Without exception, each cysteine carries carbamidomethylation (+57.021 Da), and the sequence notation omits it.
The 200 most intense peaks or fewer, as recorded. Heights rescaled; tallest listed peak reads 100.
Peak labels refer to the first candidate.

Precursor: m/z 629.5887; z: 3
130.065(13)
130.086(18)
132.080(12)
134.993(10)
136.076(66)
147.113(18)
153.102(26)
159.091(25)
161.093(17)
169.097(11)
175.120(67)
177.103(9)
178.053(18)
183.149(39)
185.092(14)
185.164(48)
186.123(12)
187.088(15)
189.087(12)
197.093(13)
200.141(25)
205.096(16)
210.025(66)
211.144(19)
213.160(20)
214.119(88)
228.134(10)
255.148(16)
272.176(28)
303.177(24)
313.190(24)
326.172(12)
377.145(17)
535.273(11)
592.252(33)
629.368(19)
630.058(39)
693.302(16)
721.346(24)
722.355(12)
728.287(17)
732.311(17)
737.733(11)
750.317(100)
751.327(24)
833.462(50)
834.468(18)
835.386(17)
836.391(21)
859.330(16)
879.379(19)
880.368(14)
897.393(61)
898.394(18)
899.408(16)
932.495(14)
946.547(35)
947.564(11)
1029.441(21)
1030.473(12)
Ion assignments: y7 (750.317), y1 (175.120), Imm-Y (136.076), y8 (897.393), y5 (592.252), y3 (303.177), y7 M+1 (751.327), y8-H2O (879.379), y8 M+1 (898.394), internal NFD (377.145), b6 (728.287), y7-H2O (732.311), a2 (161.093), b7 (859.330), y6 (693.302), y8-NH3 (880.368), b2 (189.087)
Proposed peptide: TSNFDYMMFGTCEGAR, 99%
Molecular formula: C79H115N21O27S3; Precursor error: +0.5 ppm; Backbone bonds with an ion: 9 of 15; Protein: Uncharacterized protein (LtaPh_3021500, A0A640KTF1); Protein positions: 243-258; Order not fixed by the main ion series: T1-S2, N3-Y6, C12-E13, G14-A15

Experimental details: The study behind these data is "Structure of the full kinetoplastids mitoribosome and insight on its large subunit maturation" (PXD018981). Species in the dataset: Leishmania tarentolae and Trypanosoma cruzi cruzi. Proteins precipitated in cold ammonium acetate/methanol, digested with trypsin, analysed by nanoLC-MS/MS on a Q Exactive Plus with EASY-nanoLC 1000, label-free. Cleavage enzyme: trypsin. The technique used to fragment the peptides was HCD.